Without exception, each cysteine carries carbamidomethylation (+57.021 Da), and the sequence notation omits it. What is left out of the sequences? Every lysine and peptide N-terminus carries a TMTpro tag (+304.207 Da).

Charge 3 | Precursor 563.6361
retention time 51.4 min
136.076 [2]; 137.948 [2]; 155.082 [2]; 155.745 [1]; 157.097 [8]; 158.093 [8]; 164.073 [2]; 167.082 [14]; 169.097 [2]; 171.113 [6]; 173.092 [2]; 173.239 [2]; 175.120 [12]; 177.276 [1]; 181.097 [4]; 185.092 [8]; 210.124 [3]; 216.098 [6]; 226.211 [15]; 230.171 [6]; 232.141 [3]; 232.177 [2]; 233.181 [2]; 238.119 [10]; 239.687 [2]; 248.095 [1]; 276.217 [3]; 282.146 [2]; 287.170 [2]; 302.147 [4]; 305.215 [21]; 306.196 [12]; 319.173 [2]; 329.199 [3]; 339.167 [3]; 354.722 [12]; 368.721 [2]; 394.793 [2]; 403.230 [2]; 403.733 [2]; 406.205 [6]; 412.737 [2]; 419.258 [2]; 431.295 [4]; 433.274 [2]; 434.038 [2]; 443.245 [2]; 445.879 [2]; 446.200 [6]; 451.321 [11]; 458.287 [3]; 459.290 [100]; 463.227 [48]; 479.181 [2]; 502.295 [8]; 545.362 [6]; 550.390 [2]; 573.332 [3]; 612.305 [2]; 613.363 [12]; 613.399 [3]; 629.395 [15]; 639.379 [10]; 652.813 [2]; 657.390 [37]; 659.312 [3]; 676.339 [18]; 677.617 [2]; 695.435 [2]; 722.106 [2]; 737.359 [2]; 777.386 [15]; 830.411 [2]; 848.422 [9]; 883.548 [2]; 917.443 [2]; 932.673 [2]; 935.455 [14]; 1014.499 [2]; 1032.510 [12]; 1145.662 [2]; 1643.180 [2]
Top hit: PGPTPSATNVGSSGR
Assignment confidence: 0.99
Close rivals: none in contention
PTMs: only the fixed ones
Calculated mass: 1687.8814 Da
Mass error: +3.0 ppm
Share of listed intensity explained: 68%
Backbone bonds with an ion: 11 of 14
Source protein: Protein transport protein Sec61 subunit beta (Sec61b, F7F271)
Location: 2-16
Order taken from the database: P1-G2, P3-T4, N9-V10
Marked peaks:
y1 175.120
y2 232.141
y3 319.173
y4 406.205
y5 463.227
y7 676.339
y8 777.386
y9 848.422
y10 935.455
y11 1032.510
b2 459.290
b4 657.390
y1-NH3 158.093
y3-NH3 302.147
y5-NH3 446.200
y7-NH3 659.312
y9-H2O 830.411
y10-H2O 917.443
y11-H2O 1014.499
b4-H2O 639.379
a2 431.295
a4 629.395
internal GP 155.082
internal VG 157.097
internal PS-H2O 167.082
internal AT 173.092
internal PS 185.092
internal TN 216.098
whole tag 305.215

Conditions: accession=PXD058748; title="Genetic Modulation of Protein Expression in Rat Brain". Taxonomy: Rattus norvegicus. Enzymatic digestion was performed using trypsin. Spectra were recorded on Orbitrap Fusion using HCD fragmentation.